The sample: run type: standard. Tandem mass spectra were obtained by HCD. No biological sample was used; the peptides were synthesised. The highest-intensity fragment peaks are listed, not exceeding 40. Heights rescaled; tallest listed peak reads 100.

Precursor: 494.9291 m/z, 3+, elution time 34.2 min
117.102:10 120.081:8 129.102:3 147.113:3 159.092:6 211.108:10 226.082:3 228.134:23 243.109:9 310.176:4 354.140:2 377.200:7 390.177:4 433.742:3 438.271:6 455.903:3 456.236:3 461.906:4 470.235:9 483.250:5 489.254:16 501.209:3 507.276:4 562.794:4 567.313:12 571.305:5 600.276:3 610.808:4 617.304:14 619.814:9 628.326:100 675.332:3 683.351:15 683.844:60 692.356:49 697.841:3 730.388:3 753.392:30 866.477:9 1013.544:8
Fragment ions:
147.113 y1 +K
310.176 y2 +Y
438.271 y3 +K
567.313 y4 +E
753.392 y5 +W
377.200 y5^2
866.477 y6 +L
433.742 y6^2
1013.544 y7 +F
507.276 y7^2
571.305 y8^2 +Q
628.326 y9^2 +N
692.356 y10^2 +Q
461.906 y10^3
228.134 b2 +VQ
470.235 b4 +NQ
617.304 b5 +F
730.388 b6 +L
129.102 y1-H2O
562.794 y8-NH3^2
619.814 y9-NH3^2
683.351 y10-H2O^2
683.844 y10-NH3^2
211.108 b2-NH3
600.276 b5-NH3
489.254 prec-NH3^3
243.109 int(QN)
390.177 int(NQF)
120.081 F immonium
159.092 W immonium
Suggested sequence: VQNQFLWEKYK (99%)
Mods: none
Elemental formula: C71H103N17O18
Theoretical neutral mass: 1481.7667 Da
Intensity explained: 92%
Bonds covered: 10 of 10
Residues the ladder does not order: none